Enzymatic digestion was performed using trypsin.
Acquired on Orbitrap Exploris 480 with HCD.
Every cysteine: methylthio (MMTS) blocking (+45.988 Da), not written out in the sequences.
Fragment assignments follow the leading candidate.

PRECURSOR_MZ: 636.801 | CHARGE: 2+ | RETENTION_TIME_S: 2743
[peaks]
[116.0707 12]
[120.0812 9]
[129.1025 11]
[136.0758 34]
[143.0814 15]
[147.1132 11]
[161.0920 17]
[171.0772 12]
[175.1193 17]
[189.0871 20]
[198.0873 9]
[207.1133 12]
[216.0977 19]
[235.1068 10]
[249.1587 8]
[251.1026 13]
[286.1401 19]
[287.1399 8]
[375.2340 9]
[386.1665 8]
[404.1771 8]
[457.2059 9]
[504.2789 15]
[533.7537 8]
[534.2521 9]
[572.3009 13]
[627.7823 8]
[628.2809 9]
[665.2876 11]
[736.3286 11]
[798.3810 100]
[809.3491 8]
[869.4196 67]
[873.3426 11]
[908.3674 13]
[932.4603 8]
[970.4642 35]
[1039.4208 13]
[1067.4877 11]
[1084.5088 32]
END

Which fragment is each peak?
175.1193  y1+ +R
375.2340  y3+ +LS
504.2789  y4+ +E
798.3810  y6+ +YM
869.4196  y7+ +A
970.4642  y8+ +T
1084.5088  y9+ +N
189.0871  b2+ +ST
404.1771  b4+ +NT
1067.4877  y9-NH3+
533.7537  y9-H2O++
171.0772  b2-H2O+
386.1665  b4-H2O+
457.2059  b5-H2O+
161.0920  a2+
628.2809  parent-NH3++
198.0873  TN-H2O internal
207.1133  AY-CO internal
216.0977  TN internal
235.1068  AY internal
136.0758  immonium Y
534.2521  y9-H2O++ iso1

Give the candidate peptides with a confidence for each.
1. STNTAYMELSR 99%

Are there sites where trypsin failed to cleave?
Zero missed sites.